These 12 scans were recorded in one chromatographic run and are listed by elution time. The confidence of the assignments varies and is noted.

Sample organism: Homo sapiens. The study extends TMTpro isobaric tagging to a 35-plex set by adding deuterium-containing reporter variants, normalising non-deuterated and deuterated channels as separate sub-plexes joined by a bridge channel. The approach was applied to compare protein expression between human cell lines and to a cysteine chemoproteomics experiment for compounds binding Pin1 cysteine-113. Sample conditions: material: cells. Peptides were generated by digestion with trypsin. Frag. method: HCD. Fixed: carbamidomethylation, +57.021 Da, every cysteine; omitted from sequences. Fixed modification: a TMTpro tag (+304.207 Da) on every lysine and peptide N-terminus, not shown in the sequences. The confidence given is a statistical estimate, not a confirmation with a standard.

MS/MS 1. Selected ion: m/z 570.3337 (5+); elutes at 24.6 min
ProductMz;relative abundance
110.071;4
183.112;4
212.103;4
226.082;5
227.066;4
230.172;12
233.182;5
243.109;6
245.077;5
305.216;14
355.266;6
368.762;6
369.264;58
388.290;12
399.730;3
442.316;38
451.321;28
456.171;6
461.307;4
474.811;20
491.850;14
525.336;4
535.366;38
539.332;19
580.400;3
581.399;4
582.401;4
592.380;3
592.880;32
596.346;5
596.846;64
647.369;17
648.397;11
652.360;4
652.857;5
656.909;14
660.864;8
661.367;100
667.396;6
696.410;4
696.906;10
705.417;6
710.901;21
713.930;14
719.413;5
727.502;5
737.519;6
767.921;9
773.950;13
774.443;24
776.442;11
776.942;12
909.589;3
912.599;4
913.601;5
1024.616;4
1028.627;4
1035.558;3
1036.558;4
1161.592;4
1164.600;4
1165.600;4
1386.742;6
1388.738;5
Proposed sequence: KPNEDEVNQDSVKK with an M+1 precursor
Confidence: high, 99%
Other contenders: -
Bonds covered: 12 of 13
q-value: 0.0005
Species: Homo sapiens
Precursor neutral mass: 2846.632 Da (M+1 peak)
Annotated peaks: int(PN) = 212.103, int(ED-H2O) = 227.066, int(NQ) = 243.109, int(ED) = 245.077, whole tag = 305.216, b1++ = 369.264, y2++ = 442.316, y1 = 451.321, int(PNED) = 456.171, b3++ = 474.811, y3++ = 491.850, y4++ = 535.366, b4++ = 539.332, y5++ = 592.880, b5++ = 596.846, y6-NH3++ = 648.397, b6-H2O++ = 652.360, b6-NH3++ = 652.857, y6++ = 656.909, b6++ = 661.367, y7-NH3++ = 705.417, b7++ = 710.901, y7++ = 713.930, b1 = 737.519, b8++ = 767.921

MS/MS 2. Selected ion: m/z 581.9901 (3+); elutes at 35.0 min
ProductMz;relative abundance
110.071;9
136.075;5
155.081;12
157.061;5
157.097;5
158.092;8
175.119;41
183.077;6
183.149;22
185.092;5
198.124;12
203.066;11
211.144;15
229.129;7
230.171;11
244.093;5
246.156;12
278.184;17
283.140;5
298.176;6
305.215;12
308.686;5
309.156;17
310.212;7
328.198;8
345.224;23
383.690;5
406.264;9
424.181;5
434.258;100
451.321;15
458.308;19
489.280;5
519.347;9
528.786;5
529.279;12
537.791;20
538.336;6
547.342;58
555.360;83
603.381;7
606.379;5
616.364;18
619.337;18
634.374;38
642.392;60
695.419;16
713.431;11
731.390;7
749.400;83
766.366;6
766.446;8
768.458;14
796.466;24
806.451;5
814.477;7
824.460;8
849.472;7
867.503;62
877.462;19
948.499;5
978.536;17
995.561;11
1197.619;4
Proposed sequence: ELSDQAT(-h2o)ASPIVAR
Confidence: fairly high, 85%
Other contenders: -
Bonds covered: 13 of 13
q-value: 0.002
Species: Homo sapiens
Precursor neutral mass: 1742.948 Da
Annotated peaks: int(AT(-h2o)) = 155.081, int(SP-CO) = 157.097, y1-NH3 = 158.092, y1 = 175.119, int(PI-CO) = 183.149, int(SP) = 185.092, int(SD) = 203.066, int(PI) = 211.144, y2-NH3 = 229.129, int(DQ) = 244.093, y2 = 246.156, y5++ = 278.184, int(QAT(-h2o)) = 283.140, int(SPI) = 298.176, whole tag = 305.215, int(PIV) = 310.212, y3-NH3 = 328.198, y3 = 345.224, a1 = 406.264, b1 = 434.258, y4 = 458.308, y10-H2O++ = 489.280, a2 = 519.347, y5-NH3 = 538.336, b2 = 547.342, y5 = 555.360, a3 = 606.379, b3-H2O = 616.364, b3 = 634.374, y6 = 642.392, y7-H2O = 695.419, y7 = 713.431, b4-H2O = 731.390, b4 = 749.400, y8 = 796.466, y9 = 867.503, b5 = 877.462, b6 = 948.499, y10-NH3 = 978.536, y10 = 995.561, y12 = 1197.619

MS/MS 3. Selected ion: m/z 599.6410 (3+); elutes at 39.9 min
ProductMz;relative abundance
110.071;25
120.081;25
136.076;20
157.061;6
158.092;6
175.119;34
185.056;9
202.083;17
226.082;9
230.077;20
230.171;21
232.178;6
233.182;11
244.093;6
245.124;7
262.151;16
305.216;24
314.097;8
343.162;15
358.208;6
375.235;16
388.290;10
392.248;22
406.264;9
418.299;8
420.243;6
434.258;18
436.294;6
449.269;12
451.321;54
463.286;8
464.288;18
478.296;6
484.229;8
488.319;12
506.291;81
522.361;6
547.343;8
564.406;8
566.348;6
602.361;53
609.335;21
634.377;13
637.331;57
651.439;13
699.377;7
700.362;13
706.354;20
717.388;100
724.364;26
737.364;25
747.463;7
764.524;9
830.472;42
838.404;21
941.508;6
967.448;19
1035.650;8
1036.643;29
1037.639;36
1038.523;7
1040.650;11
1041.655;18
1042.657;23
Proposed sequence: SGGMSNELN(deam)NIISR
Confidence: high, 98%
Other contenders: -
Bonds covered: 13 of 13
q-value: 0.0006
Species: Homo sapiens
Precursor neutral mass: 1795.901 Da
Annotated peaks: y1-NH3 = 158.092, y1 = 175.119, int(SN) = 202.083, int(NE-H2O) = 226.082, int(N(deam)N) = 230.077, int(NE) = 244.093, y2-NH3 = 245.124, y2 = 262.151, whole tag = 305.216, int(LN(deam)N) = 343.162, y3-NH3 = 358.208, y3 = 375.235, b1 = 392.248, b2 = 449.269, a3 = 478.296, y4 = 488.319, b3 = 506.291, y5 = 602.361, a4 = 609.335, b4 = 637.331, y6-H2O = 699.377, y6-NH3 = 700.362, b5-H2O = 706.354, y6 = 717.388, b5 = 724.364, y7 = 830.472, b6 = 838.404, y8-H2O = 941.508, b7 = 967.448

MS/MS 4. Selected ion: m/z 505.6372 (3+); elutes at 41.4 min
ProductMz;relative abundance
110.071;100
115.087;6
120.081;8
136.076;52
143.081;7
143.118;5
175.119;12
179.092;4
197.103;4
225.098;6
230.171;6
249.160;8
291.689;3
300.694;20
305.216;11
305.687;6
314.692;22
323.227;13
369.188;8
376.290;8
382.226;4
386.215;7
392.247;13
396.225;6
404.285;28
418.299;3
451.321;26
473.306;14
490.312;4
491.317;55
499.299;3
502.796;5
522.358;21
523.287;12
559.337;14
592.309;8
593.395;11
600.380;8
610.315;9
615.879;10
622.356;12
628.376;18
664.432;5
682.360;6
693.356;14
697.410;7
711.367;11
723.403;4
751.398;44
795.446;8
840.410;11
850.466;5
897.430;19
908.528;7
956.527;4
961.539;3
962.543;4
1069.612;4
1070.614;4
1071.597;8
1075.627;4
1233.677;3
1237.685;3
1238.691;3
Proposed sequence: VSMEVAAAK with an M+1 precursor
Confidence: high, 99%
Other contenders: -
Bonds covered: 8 of 8
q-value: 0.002
Species: Homo sapiens
Precursor neutral mass: 1513.890 Da (M+1 peak)
Annotated peaks: whole tag = 305.216, a1 = 376.290, b1 = 404.285, y1 = 451.321, b2-H2O = 473.306, b2 = 491.317, parent-H2O+++ = 499.299, y2 = 522.358, y3 = 593.395, b3 = 622.356, y4 = 664.432, a4 = 723.403, b4 = 751.398, b5 = 850.466

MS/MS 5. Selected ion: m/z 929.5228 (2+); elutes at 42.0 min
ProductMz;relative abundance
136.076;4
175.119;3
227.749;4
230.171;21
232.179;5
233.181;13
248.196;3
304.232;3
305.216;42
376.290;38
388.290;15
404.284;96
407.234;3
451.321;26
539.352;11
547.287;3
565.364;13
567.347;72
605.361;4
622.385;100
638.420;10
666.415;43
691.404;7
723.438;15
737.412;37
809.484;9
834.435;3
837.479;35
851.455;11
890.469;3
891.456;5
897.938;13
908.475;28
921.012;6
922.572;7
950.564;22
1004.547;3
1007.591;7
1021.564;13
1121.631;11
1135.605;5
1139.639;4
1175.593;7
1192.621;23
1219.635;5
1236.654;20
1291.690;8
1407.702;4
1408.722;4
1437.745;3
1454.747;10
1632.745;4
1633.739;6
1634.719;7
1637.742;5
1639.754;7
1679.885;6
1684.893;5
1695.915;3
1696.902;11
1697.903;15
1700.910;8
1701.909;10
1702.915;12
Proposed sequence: VYVGNLGNN(deam)GNK
Confidence: high, 99%
Other contenders: -
Bonds covered: 11 of 11
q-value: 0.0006
Species: Homo sapiens
Precursor neutral mass: 1857.031 Da
Annotated peaks: Imm-Y = 136.076, whole tag = 305.216, a1 = 376.290, b1 = 404.284, y1 = 451.321, a2 = 539.352, y2 = 565.364, b2 = 567.347, y3-NH3 = 605.361, y3 = 622.385, a3 = 638.420, b3 = 666.415, b4 = 723.438, y4 = 737.412, a5 = 809.484, y5-NH3 = 834.435, b5 = 837.479, y5 = 851.455, y6-NH3 = 891.456, y6 = 908.475, parent-NH3++ = 921.012, a6 = 922.572, b6 = 950.564, b7 = 1007.591, y7 = 1021.564, b8 = 1121.631, y8 = 1135.605, y9-NH3 = 1175.593, y9 = 1192.621, b9-NH3 = 1219.635, b9 = 1236.654, y10 = 1291.690, y11 = 1454.747

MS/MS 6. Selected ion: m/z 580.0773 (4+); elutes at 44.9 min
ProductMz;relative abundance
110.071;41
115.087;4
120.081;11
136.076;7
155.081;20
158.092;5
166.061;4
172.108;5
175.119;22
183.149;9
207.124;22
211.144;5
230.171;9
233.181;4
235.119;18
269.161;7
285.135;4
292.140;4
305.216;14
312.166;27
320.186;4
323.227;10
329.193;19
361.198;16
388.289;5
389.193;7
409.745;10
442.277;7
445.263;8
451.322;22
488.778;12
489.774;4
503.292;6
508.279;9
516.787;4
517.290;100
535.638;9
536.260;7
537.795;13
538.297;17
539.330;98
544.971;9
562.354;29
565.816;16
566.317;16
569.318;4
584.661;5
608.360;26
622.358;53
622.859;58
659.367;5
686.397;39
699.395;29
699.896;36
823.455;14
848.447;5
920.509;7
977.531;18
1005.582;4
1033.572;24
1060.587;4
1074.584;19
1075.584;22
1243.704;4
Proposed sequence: R(me)GASQASGPLPGPHFPLPGR
Confidence: fairly high, 85%
Other contenders: -
Bonds covered: 14 of 19
Species: Homo sapiens
Precursor neutral mass: 2316.280 Da
Annotated peaks: Imm-H = 110.071, Imm-F = 120.081, int(GP) = 155.081, y1-NH3 = 158.092, y1 = 175.119, int(PL-CO) = 183.149, int(PH-CO) = 207.124, int(PL) = 211.144, int(PH) = 235.119, int(HF) = 285.135, int(GPH) = 292.140, whole tag = 305.216, y3-NH3 = 312.166, y3 = 329.193, int(PGPH) = 389.193, b5++ = 409.745, y4 = 442.277, b6++ = 445.263, b7++ = 488.778, b8-H2O++ = 508.279, b8++ = 517.290, int(PGPHF) = 536.260, y10++ = 537.795, y10++ M+1 = 538.297, y5 = 539.330, b9++ = 565.816, b9++ M+1 = 566.317, b10++ = 622.358, b10++ M+1 = 622.859, y6 = 686.397, b12++ = 699.395, b12++ M+1 = 699.896, y7 = 823.455, y8 = 920.509, y9 = 977.531, a8 = 1005.582, b8 = 1033.572, y10 = 1074.584, y10 M+1 = 1075.584, b10 = 1243.704

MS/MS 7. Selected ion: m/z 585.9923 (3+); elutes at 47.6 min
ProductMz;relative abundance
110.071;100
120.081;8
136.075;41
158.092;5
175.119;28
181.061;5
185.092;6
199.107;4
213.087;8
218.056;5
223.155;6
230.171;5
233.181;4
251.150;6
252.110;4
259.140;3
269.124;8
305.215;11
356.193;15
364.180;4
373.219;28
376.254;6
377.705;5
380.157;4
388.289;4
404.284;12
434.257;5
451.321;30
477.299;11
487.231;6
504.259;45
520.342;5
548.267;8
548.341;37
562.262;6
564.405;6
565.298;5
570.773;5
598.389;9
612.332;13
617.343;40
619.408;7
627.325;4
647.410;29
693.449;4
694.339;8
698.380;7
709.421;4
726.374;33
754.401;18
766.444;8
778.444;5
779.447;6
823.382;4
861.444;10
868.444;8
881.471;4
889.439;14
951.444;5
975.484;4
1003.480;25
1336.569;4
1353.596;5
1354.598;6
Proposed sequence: ATAVMPDGQ(-nh3)FK
Confidence: medium, 70%
Other contenders: -
Precursor neutral mass: 1754.955 Da
Annotated peaks: Imm-F = 120.081, whole tag = 305.215, b1 = 376.254, y1 = 451.321, b2 = 477.299, a3 = 520.342, b3 = 548.341, y2 = 598.389, a4 = 619.408, b4 = 647.410, y3 = 709.421, y4 = 766.444, b5 = 778.444, y5 = 881.471

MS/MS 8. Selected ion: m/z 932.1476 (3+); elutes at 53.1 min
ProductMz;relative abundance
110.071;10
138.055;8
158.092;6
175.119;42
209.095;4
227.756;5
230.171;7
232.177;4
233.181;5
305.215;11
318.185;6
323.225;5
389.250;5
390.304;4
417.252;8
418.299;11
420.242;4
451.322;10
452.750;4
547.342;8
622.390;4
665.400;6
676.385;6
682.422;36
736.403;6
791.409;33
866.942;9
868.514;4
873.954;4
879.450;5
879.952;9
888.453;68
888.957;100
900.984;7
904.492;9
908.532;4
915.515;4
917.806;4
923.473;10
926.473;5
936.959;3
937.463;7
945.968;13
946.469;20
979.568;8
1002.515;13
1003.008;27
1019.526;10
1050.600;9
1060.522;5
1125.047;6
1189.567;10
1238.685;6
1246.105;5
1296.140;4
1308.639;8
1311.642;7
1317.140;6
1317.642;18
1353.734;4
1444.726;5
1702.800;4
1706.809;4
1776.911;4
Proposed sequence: LEEDIN(deam)SSMTNSTAASRPPVTLR
Confidence: fairly high, 90%
Other contenders: -
Bonds covered: 9 of 22
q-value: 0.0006
Species: Homo sapiens
Precursor neutral mass: 2793.421 Da
Annotated peaks: y1-NH3 = 158.092, y1 = 175.119, whole tag = 305.215, y3 = 389.250, a1 = 390.304, b1 = 418.299, b2 = 547.342, y6-NH3 = 665.400, b3 = 676.385, y6 = 682.422, b4 = 791.409, y17-H2O++ = 879.450, y17-NH3++ = 879.952, y17++ = 888.453, y17++ M+1 = 888.957, b5 = 904.492, y8-NH3 = 908.532, parent-NH3+++ = 926.473, y18-H2O++ = 936.959, y18-NH3++ = 937.463, y18++ = 945.968, y18++ M+1 = 946.469, y9-NH3 = 979.568, y19++ = 1002.515, y19++ M+1 = 1003.008, b6 = 1019.526, y10-NH3 = 1050.600, y12-NH3 = 1238.685

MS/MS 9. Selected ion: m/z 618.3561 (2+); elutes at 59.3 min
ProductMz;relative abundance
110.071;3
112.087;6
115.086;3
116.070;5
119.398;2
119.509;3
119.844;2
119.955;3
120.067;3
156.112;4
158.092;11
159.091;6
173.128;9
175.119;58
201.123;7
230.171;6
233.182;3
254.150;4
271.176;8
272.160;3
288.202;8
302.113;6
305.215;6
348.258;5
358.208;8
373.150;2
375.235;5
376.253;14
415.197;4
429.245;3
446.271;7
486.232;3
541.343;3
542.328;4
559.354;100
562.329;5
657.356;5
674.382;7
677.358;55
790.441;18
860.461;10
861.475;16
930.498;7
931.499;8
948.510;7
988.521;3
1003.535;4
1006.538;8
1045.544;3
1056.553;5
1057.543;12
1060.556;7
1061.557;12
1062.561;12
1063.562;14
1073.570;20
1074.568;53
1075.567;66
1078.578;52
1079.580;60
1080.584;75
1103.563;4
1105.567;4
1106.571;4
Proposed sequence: AWDLASLR
Confidence: high, 99%
Other contenders: -
Bonds covered: 7 of 7
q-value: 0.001
Species: Homo sapiens
Precursor neutral mass: 1234.698 Da
Cleavage: one end was not made by the enzyme
Annotated peaks: Imm-R-NH3 = 112.087, y1-NH3 = 158.092, Imm-W = 159.091, int(SL-CO) = 173.128, y1 = 175.119, int(SL) = 201.123, int(LAS-H2O) = 254.150, y2-NH3 = 271.176, int(LAS) = 272.160, y2 = 288.202, int(WD) = 302.113, whole tag = 305.215, a1 = 348.258, y3-NH3 = 358.208, y3 = 375.235, b1 = 376.253, int(WDL) = 415.197, y4-NH3 = 429.245, y4 = 446.271, int(WDLA) = 486.232, y5-H2O = 541.343, y5-NH3 = 542.328, y5 = 559.354, b2 = 562.329, y6-NH3 = 657.356, y6 = 674.382, b3 = 677.358, b4 = 790.441, y7 = 860.461, b5 = 861.475, b6-H2O = 930.498, b6-H2O M+1 = 931.499, b6 = 948.510

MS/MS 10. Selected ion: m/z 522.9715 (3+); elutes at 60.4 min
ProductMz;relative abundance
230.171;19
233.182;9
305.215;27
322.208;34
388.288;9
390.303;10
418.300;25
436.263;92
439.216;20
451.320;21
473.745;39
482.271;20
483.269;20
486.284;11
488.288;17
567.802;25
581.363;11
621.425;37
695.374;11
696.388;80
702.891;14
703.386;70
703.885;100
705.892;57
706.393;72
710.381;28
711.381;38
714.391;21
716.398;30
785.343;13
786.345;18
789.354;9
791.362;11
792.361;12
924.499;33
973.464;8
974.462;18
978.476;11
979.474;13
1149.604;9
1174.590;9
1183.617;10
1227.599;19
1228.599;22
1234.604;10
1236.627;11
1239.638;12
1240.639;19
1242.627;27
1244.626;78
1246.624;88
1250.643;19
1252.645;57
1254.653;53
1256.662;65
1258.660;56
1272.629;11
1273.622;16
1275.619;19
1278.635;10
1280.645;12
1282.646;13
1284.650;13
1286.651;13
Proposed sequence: LYDIDVAK + a sodium ion in place of a proton (+21.982 Da) (site open)
Confidence: fairly high, 90%
Other contenders: -
Species: Homo sapiens
Precursor neutral mass: 1565.893 Da
Annotated peaks: whole tag = 305.215, a1 = 390.303, b1 = 418.300, y5++ = 436.263, y1 = 451.320, b2 = 581.363, y3 = 621.425, b3 = 696.388, y7 = 1149.604

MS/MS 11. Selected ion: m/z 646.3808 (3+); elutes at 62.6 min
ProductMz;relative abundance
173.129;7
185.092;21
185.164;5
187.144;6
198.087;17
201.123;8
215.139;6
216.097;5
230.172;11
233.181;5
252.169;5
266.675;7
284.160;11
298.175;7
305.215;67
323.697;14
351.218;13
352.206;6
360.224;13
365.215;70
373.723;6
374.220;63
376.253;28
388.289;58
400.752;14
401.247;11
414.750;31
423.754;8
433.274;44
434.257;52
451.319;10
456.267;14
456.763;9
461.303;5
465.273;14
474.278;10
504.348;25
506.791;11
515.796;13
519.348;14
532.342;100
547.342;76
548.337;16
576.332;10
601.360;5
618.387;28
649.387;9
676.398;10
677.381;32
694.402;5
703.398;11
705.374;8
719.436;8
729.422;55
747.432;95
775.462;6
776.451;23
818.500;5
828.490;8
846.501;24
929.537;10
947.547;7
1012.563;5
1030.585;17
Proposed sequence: AGVNTVTTLVEN(-nh3)K
Confidence: medium, 70%
Other contenders: -
Precursor neutral mass: 1936.121 Da
Annotated peaks: whole tag = 305.215, b1 = 376.253, b2 = 433.274, y1 = 451.319, a3 = 504.348, b3 = 532.342, y2 = 548.337, y3 = 677.381, y10++ = 703.398, a5 = 719.436, b5-H2O = 729.422, b5 = 747.432, y4 = 776.451, b6-H2O = 828.490, b6 = 846.501, b7-H2O = 929.537, b7 = 947.547, b8-H2O = 1030.585

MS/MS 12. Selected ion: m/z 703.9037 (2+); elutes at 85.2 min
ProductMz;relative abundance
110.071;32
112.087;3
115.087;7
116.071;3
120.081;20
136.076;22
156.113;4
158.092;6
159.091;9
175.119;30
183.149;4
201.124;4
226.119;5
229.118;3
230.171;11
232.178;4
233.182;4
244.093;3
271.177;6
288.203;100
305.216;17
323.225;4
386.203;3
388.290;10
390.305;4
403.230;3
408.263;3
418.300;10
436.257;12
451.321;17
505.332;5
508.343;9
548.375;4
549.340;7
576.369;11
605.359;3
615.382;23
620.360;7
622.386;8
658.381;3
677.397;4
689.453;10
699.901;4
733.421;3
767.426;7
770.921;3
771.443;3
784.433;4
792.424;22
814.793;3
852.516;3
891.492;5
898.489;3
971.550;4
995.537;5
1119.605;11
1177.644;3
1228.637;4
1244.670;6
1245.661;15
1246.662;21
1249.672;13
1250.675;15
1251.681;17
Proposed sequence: MLQDVLDLR
Confidence: medium, 65%
Other contenders: MLQDVIDLR (very low, 30%)
The sequence fits with Ile and with Leu.
Precursor neutral mass: 1405.793 Da
Annotated peaks (best match): Imm-R-NH3 = 112.087, y1-NH3 = 158.092, y1 = 175.119, y2-NH3 = 271.177, y2 = 288.203, whole tag = 305.216, y3-NH3 = 386.203, y3 = 403.230, a1 = 408.263, b1 = 436.257, b2 = 549.340, y5 = 615.382, b3 = 677.397, b4 = 792.424, b5 = 891.492, y8 = 971.550, b7 = 1119.605